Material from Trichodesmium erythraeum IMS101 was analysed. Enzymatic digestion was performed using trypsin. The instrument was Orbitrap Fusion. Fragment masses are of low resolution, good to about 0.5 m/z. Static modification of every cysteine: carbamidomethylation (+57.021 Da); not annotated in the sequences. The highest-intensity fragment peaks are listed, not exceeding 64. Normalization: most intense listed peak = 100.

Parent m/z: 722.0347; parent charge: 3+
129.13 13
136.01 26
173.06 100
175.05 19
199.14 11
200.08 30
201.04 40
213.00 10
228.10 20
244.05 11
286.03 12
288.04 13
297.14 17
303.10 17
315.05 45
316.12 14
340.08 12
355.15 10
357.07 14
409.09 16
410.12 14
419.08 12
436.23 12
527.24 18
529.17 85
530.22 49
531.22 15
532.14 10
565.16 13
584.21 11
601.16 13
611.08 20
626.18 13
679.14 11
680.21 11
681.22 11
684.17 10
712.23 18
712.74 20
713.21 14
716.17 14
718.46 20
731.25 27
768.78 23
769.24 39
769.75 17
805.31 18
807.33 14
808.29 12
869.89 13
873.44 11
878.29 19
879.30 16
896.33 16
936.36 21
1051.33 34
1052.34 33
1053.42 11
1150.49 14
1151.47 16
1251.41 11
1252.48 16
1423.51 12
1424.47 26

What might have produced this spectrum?
1) TVNISILGDTVDEKNENFR, probability 0.99

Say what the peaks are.
173.06 (a(2)), 315.05 (b(3)), 201.04 (b(2)), 769.24 (y(13)^2), 1051.33 (y(8)), 936.36 (y(7)), 712.74 (y(12)^2), 175.05 (y(1)), 297.14 (b(3)-H2O), 807.33 (y(6)), 1150.49 (y(9)), 716.17 (parent-H2O^3), 626.18 (y(10)^2), 565.16 (y(4)), 1423.51 (y(12)), 436.23 (y(3)), 340.08 (y(5)^2), 419.08 (y(3)-NH3), 679.14 (y(5)), 1251.41 (y(10)), 684.17 (y(11)^2)

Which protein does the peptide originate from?
Na-Ca exchanger/integrin-beta4 (Tery_1906, Q114B3), residues 2033 to 2051.

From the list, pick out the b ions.
b2 and b3.

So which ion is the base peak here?
Ion a(2) is the peak at m/z 173.06: the first 2 residues (TV), charge 1+, minus CO.